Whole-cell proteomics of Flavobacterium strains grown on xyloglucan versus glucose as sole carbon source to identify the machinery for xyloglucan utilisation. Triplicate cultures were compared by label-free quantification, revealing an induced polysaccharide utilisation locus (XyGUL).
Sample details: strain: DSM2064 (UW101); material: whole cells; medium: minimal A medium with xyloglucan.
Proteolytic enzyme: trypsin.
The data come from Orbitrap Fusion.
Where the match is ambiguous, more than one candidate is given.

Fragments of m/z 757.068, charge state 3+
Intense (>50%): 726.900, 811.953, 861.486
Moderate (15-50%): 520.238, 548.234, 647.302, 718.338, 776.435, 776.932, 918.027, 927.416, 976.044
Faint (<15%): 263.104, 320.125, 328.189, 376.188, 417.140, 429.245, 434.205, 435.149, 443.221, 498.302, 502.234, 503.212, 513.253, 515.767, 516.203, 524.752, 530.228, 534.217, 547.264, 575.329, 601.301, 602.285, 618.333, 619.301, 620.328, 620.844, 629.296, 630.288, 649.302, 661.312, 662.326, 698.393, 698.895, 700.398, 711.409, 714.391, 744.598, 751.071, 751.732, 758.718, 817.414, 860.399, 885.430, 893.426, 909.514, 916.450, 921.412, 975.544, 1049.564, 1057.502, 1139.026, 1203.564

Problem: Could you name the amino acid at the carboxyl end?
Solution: Lysine, symbol K.

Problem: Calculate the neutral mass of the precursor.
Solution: M = (m/z − 1.00728) × 3 = 2268.182 Da.

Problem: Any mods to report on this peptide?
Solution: No, nothing to report.

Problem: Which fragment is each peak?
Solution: 811.953 y15^2+; 861.486 y16^2+; 726.900 y13^2+; 776.932 y14^2+ M+1; 548.234 b5; 776.435 y14^2+; 647.302 b6; 976.044 y18^2+ M+1; 918.027 y17^2+; 718.338 b7; 520.238 a5; 435.149 b4; 714.391 y6; 975.544 y18^2+; 698.895 y12^2+ M+1; 817.414 b8; 698.393 y12^2+; 620.844 b12^2+; 263.104 int(DF); 515.767 b10^2+; 909.514 y17-NH3^2+; 916.450 y8; 417.140 b4-H2O; 376.188 int(FDL); 629.296 b6-H2O; 751.071 p-H2O^3+; 328.189 int(DLV); 320.125 b3; 530.228 b5-H2O

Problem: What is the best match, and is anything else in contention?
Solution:
1. GDFDLVAVGRPLLSDPNWVAK (confidence 0.99)

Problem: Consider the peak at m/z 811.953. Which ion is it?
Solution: The peak at m/z 811.953 is y15^2+: the last 15 residues (AVGRPLLSDPNWVAK), charge 2+.

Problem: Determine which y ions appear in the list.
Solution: y6, y8, y12, y13, y14, y15, y16, y17 and y18.